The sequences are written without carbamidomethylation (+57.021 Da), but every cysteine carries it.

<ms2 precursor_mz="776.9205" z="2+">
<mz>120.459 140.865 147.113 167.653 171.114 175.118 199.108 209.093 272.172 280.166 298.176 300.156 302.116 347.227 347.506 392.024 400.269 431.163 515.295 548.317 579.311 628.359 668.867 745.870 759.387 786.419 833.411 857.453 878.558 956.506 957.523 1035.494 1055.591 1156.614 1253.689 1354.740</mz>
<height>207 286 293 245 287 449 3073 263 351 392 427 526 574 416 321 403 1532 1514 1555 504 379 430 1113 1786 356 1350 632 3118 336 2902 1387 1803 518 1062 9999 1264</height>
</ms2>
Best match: TPTPTVVAGVDDKPR - almost certain
Formula: C67H113N19O23
Calculated monoisotopic mass: 1551.8257 Da
Matched intensity: 70%
Backbone bonds with an ion: 10 of 14
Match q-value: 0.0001
Observed mass: 1551.826 Da
Peak labels:
* 171.114 = a(2)
* 175.118 = y(1)
* 199.108 = b(2)
* 272.172 = y(2)
* 280.166 = internal PTV-H2O
* 298.176 = internal PTV
* 300.156 = b(3)
* 400.269 = y(3)
* 515.295 = y(4)
* 579.311 = b(6)-H2O
* 668.867 = y(13)-H2O++
* 786.419 = y(7)
* 857.453 = y(8)
* 956.506 = y(9)
* 1055.591 = y(10)
* 1253.689 = y(12)
* 1354.740 = y(13)

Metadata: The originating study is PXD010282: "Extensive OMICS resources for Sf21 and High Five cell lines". Species listed for the study: Spodoptera frugiperda and Trichoplusia ni. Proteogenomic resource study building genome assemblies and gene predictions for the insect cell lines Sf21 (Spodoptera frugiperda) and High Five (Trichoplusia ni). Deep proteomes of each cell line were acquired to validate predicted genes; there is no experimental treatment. Sample details: strain: High Five; material: cells; extract: tryptic peptides, high pH reversed-phase prefractionated; method: MaxQuant Andromeda peak list, HCD FTMS. Peptides were generated by digestion with trypsin. The peak lists were processed by MaxQuant, which moves fragments of known charge to their 1+ m/z.